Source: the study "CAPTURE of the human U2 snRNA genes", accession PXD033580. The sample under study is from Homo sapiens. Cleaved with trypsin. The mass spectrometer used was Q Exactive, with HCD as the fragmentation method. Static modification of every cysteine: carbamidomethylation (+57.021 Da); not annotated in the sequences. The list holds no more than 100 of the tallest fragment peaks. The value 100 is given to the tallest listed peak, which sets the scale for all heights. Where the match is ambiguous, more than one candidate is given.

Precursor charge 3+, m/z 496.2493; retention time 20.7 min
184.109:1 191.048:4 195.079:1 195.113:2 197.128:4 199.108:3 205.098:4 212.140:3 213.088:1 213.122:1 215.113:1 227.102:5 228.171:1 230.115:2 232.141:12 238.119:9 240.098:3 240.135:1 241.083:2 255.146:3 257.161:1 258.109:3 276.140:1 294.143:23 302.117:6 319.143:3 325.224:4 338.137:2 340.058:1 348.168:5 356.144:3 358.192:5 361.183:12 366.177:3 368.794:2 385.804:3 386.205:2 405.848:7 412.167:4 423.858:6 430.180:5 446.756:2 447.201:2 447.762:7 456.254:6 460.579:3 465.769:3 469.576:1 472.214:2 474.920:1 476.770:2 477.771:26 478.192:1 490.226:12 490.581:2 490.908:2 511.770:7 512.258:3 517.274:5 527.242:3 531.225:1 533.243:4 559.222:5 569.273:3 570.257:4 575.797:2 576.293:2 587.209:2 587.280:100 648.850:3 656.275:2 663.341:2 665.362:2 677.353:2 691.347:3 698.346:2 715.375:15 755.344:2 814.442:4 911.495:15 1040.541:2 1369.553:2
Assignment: [Carbamyl]-M[Oxidation]KQEPVKPEEGR
Assignment confidence: fairly high
Elemental formula: C61H103N19O22S
Calculated mass: 1485.7246 Da
Intensity explained: 70%
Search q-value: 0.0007
Protein's organism: Homo sapiens
Measured neutral mass: 1485.726 Da
Identified fragments:
| m/z | ion |
|---|---|
| 191.048 | b1 |
| 197.128 | internal PV |
| 199.108 | internal EP-CO |
| 215.113 | y2-NH3 |
| 227.102 | internal EP |
| 228.171 | internal VK |
| 230.115 | internal QE-CO |
| 232.141 | y2 |
| 240.098 | internal QE-H2O |
| 255.146 | b2-CH4SO |
| 257.161 | internal KQ |
| 258.109 | internal QE |
| 294.143 | y5++ |
| 302.117 | b2-NH3 |
| 319.143 | b2 |
| 325.224 | internal PVK |
| 338.137 | internal PEE-H2O |
| 356.144 | internal PEE |
| 358.192 | y6++ |
| 361.183 | y3 |
| 386.205 | internal KQE |
| 430.180 | b3-NH3 |
| 447.201 | b3 |
| 456.254 | y8++ |
| 472.214 | y4-H2O |
| 474.920 | precursor-CH4SO+++ |
| 490.226 | y4 |
| 511.770 | y9-H2O++ |
| 512.258 | y9-NH3++ |
| 559.222 | b4-NH3 |
| 569.273 | y5-H2O |
| 570.257 | y5-NH3 |
| 575.797 | y10-H2O++ |
| 576.293 | y10-NH3++ |
| 587.280 | y5 |
| 648.850 | y11++ |
| 656.275 | b5-NH3 |
| 698.346 | y6-NH3 |
| 715.375 | y6 |
| 755.344 | b6-NH3 |
| 814.442 | y7 |
| 911.495 | y8 |
| 1040.541 | y9 |